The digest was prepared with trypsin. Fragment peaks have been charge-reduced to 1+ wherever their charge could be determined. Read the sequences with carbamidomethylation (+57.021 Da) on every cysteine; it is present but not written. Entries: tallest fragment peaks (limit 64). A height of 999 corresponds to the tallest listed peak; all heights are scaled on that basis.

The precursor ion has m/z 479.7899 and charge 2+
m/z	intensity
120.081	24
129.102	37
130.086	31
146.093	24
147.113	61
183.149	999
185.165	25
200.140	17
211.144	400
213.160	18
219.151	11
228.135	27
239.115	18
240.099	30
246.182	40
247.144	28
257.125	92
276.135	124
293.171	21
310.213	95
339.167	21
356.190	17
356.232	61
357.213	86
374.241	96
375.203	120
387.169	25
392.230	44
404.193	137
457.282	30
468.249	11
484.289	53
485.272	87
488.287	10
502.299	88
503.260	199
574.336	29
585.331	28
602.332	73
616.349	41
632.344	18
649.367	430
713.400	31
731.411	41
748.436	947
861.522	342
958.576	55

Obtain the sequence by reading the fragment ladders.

A precursor at m/z 479.7899 with charge 2+ means a neutral mass of 957.565 Da.

Reading the y ions from the C-terminus, with water plus a proton (19.018) as the start:
y1 147.113: +128.095 = K
y2 246.182: +99.069 = V
y3 374.241: +128.059 = Q
y4 502.299: +128.058 = Q
y5 649.367: +147.068 = F
y6 748.436: +99.069 = V
y7 861.522: +113.086 = L/I
Last y ion to whole peptide (MH+): 97.05 = P

b ladder from the N-terminus, baseline proton = 1.007:
b2 211.144: +210.137 = perhaps L/I + P (order unknown)
b3 310.213: +99.069 = V
b4 457.282: +147.069 = F
b6 713.400: +256.118 = a mass that would fit Q + Q
From the last b ion to the whole peptide (MH+ - H2O): 227.16 = perhaps K + V (order unknown)

The matched peptide reads PIVFQQVK and has a calculated mass of 957.565 Da. Note that the steps do not separate L from I.

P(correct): 99%
Assignments:
F immonium	120.08
y1-H2O	129.10
y1-NH3	130.09
y1	147.11
a2	183.15
internal-IV-CO	185.17
internal-QV-CO	200.14
b2	211.14
internal-IV	213.16
internal-VF-CO	219.15
internal-QV	228.14
y2	246.18
internal-VF	247.14
internal-QQ	257.13
internal-FQ	276.14
b3	310.21
internal-QQV	356.19
y3-H2O	356.23
y3-NH3	357.21
y3	374.24
internal-VFQ	375.20
internal-FQQ	404.19
b4	457.28
y4-H2O	484.29
y4-NH3	485.27
internal-IVFQ	488.29
y4	502.30
internal-VFQQ	503.26
y5-NH3	632.34
y5	649.37
b6	713.40
y6-NH3	731.41
y6	748.44
y7	861.52
precursor	958.58